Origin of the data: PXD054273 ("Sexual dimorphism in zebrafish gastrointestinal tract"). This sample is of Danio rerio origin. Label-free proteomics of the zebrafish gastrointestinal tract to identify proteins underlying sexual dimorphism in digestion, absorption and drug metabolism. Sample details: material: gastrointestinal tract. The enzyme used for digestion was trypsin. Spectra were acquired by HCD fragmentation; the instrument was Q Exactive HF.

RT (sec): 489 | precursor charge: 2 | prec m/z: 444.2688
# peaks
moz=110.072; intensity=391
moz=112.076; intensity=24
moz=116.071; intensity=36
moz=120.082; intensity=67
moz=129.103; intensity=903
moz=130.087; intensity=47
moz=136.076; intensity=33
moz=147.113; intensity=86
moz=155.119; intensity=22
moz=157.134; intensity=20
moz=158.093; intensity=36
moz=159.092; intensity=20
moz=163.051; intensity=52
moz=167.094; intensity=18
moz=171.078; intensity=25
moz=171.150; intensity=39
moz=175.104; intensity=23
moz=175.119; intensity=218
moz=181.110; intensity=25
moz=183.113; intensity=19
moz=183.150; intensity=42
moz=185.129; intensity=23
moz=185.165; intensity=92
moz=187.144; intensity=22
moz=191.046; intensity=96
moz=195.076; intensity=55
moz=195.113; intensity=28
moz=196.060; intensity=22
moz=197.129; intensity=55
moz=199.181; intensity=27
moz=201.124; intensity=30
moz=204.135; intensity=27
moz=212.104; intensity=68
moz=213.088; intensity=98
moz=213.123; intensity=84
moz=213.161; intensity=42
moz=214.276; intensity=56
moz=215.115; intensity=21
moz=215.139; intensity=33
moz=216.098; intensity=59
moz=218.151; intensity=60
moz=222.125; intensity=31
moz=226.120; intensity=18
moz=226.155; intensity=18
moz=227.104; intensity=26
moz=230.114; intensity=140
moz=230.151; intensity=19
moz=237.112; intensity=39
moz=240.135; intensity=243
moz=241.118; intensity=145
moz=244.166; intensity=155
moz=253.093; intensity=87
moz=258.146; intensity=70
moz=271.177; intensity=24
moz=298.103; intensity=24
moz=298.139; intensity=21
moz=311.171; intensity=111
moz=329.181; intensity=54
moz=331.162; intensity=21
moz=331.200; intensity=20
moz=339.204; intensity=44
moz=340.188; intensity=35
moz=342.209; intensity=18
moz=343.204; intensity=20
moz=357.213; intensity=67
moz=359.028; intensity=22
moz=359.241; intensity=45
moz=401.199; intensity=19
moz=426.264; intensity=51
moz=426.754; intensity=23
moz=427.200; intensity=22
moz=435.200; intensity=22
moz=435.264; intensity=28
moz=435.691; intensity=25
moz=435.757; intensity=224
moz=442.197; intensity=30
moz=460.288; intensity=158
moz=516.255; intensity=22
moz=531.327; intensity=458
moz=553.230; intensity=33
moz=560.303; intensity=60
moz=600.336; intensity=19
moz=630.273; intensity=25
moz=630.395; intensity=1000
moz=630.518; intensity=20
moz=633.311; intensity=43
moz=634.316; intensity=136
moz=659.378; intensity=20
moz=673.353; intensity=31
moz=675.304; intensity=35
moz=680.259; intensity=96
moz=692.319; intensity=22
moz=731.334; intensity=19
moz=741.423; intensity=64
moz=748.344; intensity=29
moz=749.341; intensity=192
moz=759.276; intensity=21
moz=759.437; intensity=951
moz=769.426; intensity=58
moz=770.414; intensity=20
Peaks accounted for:
- internal AI-CO, 157.134
- y1-NH3, 158.093
- y1, 175.119
- internal AI, 185.129
- a2, 230.151
- b2-H2O, 240.135
- b2-NH3, 241.118
- b2, 258.146
- y2-NH3, 271.177
- b3-H2O, 339.204
- b3-NH3, 340.188
- b3, 357.213
- y3, 359.241
- precursor-H2O²⁺, 435.264
- precursor-NH3²⁺, 435.757
- y4, 460.288
- y5, 531.327
- b6, 600.336
- y6, 630.395
- y7-H2O, 741.423
- y7, 759.437
Sequence: KEVATAIR (confident)
Chemical formula: C38H70N12O12 | Monoisotopic mass: 886.5236 Da | Matched intensity: 45% | Cleavages seen: 7 of 7 | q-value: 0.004 | From protein: Small ribosomal subunit protein uS5 (rps2, Q6NWC3) | Precursor neutral mass: 886.523 Da | Termini: one end was not made by the enzyme | Residues the ladder does not order: none